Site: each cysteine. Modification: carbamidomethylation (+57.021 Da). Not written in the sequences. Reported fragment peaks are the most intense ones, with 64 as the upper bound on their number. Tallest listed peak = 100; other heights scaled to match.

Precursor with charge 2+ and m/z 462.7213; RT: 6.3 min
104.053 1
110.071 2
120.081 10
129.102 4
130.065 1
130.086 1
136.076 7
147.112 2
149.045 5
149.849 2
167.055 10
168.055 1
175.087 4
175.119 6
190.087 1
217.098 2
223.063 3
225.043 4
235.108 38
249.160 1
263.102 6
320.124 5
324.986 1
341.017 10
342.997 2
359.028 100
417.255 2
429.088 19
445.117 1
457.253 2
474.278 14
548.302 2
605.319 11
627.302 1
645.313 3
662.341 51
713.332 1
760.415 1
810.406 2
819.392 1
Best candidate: DFGMGK(+114.04)R
Estimated probability: 99%
Mods: a diglycine remnant of ubiquitin on K6 | Mass error: -0.3 ppm | Precursor neutral mass: 923.428 Da
Fragment assignments:
104.053 → imm. M
120.081 → imm. F
175.119 → y1+
235.108 → a2+
263.102 → b2+
320.124 → b3+
417.255 → y2+
457.253 → y3-NH3+
474.278 → y3+
605.319 → y4+
645.313 → y5-NH3+
662.341 → y5+

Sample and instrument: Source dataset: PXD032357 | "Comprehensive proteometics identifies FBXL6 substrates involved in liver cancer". The sample analysed here came from Mus musculus. Recorded for this sample: material: liver tissue; health: normal tissue. Cleaved with trypsin. The instrument was Orbitrap Fusion, and the fragmentation method was HCD.